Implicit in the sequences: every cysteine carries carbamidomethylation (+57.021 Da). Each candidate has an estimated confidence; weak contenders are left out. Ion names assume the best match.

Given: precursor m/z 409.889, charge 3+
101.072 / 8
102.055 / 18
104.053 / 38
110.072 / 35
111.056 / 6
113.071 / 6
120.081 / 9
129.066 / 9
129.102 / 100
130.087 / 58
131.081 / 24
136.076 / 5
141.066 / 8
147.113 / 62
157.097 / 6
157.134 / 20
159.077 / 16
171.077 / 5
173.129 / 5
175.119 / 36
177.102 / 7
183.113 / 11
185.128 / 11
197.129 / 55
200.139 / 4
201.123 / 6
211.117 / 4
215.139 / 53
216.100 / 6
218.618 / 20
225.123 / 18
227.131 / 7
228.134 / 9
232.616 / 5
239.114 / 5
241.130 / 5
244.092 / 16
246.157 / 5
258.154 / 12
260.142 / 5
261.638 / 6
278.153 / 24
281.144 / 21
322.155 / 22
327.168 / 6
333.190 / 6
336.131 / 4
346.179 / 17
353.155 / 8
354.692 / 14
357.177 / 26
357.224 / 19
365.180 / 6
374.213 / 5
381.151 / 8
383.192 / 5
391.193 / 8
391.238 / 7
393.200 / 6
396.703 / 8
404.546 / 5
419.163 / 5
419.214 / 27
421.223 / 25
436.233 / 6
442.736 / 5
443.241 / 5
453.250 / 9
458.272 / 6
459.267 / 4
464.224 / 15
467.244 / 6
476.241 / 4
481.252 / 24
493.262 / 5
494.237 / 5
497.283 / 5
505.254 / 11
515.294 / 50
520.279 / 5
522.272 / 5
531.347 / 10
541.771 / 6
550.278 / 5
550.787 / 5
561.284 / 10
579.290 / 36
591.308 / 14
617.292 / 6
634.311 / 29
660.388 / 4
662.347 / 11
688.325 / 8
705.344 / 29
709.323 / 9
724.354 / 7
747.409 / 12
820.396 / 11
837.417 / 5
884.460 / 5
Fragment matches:
- 102.055: E immonium
- 104.053: M immonium
- 110.072: H immonium
- 113.071: b2-H2O²⁺
- 129.102: y1-H2O
- 130.087: y1-NH3
- 147.113: y1
- 232.616: b4-NH3²⁺
- 241.130: b4²⁺
- 260.142: y2-H2O
- 278.153: y2
- 327.168: b3-NH3
- 346.179: b6-NH3²⁺
- 353.155: internal NTH
- 354.692: b6²⁺
- 357.177: internal INE
- 374.213: y6²⁺
- 391.238: y3
- 419.214: b7²⁺
- 442.736: y7²⁺
- 443.241: y7²⁺+i
- 464.224: b4-NH3
- 467.244: b8-NH3²⁺
- 481.252: b4
- 493.262: y8²⁺
- 494.237: internal HINE
- 520.279: y4
- 541.771: y9-NH3²⁺
- 550.278: y9²⁺
- 617.292: y5-NH3
- 747.409: y6
- 820.396: b7-NH3
- 837.417: b7
- 884.460: y7
Top candidate: KNTHINELMK (confidence 0.99)
Modified residues: none | Elemental formula: C52H90N16O16S | Bond coverage: 8 of 9 | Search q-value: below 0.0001 | From protein: Dynein regulatory complex subunit 4 (DRC4, Q7XJ96) | Order taken from the database: I5-N6

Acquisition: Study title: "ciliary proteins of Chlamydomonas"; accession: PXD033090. The sample is from Chlamydomonas reinhardtii. Recorded for this sample: strain: 21gr (CC-1690, mt+); genotype: wild type; material: cilia. Digestion was done with trypsin. Instrument and fragmentation method: Q Exactive HF, HCD.